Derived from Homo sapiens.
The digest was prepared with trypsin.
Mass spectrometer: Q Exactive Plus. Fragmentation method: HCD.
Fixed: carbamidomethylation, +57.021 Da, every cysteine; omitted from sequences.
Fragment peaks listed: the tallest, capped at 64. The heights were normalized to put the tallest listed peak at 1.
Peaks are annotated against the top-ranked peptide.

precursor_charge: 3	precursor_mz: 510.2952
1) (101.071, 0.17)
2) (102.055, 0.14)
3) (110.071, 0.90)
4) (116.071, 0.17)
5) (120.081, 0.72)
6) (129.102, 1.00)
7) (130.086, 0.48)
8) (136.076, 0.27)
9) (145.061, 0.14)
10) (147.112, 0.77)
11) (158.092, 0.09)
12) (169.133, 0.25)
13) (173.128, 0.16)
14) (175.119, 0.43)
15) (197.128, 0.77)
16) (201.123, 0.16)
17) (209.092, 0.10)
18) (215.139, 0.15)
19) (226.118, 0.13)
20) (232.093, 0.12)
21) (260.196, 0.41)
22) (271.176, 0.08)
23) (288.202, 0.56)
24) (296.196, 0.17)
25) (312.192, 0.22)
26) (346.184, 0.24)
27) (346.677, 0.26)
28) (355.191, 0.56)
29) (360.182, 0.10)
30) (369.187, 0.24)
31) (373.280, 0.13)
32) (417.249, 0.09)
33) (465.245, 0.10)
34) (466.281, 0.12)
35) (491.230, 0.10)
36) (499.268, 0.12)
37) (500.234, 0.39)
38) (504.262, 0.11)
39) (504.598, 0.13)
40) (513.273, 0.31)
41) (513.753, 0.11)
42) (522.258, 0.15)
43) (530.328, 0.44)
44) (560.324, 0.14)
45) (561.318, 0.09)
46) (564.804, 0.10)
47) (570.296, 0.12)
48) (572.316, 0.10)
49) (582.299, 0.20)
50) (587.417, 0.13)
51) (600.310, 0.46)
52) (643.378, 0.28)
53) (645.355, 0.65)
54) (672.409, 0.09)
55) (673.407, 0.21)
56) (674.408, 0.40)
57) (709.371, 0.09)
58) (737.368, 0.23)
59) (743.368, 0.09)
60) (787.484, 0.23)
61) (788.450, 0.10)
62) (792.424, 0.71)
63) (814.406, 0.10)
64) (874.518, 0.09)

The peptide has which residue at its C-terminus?
Lysine, i.e. K.

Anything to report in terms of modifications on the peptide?
The answer is no.

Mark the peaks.
y1	147.112
y2	260.196
y3	373.280
y5	587.417
y11²⁺	643.378
b6	743.368
b7	814.406
b9²⁺	522.258
y1-H2O	129.102
y1-NH3	130.086
b2-H2O	226.118
imm(Q)	101.071
imm(E)	102.055

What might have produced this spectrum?
DKVRDEAQTLILK [99%]
Probable co-eluting peptide: QRVESHFDLELR/3 at m/z 510.27, with y1 175.119, y2 288.202, y4 530.328, b5 600.310, y5 645.355, b6 737.368, y6 792.424